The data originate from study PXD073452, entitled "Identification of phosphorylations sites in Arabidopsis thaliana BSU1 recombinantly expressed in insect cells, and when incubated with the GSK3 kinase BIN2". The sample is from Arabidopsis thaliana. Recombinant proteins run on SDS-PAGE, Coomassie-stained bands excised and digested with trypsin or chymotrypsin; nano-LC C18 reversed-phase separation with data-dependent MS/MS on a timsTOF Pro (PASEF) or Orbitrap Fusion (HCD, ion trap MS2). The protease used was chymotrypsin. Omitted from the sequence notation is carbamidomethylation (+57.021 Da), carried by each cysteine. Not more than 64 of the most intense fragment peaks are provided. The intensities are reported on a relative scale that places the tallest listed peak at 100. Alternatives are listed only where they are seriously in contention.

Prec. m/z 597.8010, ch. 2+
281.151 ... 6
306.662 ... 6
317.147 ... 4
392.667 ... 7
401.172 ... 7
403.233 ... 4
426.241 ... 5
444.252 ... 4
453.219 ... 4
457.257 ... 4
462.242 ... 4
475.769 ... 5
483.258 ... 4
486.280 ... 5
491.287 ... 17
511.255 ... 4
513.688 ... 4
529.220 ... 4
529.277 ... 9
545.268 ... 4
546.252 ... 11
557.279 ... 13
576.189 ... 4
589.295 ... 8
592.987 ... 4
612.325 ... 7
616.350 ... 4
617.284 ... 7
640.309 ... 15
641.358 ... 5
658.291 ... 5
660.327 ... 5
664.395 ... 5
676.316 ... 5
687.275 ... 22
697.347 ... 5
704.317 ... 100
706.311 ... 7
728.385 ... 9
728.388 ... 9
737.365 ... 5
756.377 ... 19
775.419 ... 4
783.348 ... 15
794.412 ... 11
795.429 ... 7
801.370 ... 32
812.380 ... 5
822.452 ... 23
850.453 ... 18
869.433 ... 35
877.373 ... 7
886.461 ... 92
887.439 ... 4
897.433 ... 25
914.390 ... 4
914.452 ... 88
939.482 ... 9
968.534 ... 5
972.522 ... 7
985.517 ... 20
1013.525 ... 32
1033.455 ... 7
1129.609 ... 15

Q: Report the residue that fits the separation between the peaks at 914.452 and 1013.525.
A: Subtraction gives 99.073, which matches the residue mass of valine (V) (99.068).

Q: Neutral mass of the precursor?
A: M = (m/z − 1.00728) × 2 = 1193.587 Da.

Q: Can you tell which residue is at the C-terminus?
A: Tyrosine, Y.

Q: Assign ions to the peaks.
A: 281.151 y2 | 401.172 b4 | 491.287 y4 | 557.279 b5 | 589.295 precursor-NH3++ | 676.316 a6 | 704.317 b6 | 737.365 b7-CH4SO | 783.348 b7-H2O | 794.412 y6 | 801.370 b7 | 850.453 b8-CH4SO | 886.461 a8 | 897.433 b8-NH3 | 914.452 b8 | 972.522 y8-CH4SO | 1013.525 b9

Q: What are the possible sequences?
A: SANQRM[Oxidation]PLVY
Reliability: 0.99

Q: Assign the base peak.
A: The peak at m/z 704.317 is the ion b6, which here means the first 6 residues (SANQRM), charge 1+.

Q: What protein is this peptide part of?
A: Shaggy-related protein kinase eta (ASK7, Q39011), residues 131 to 140; number of other genes with the same peptide: 3.

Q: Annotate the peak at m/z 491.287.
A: Assignment for m/z 491.287: y4, i.e. the last 4 residues (PLVY), charge 1+.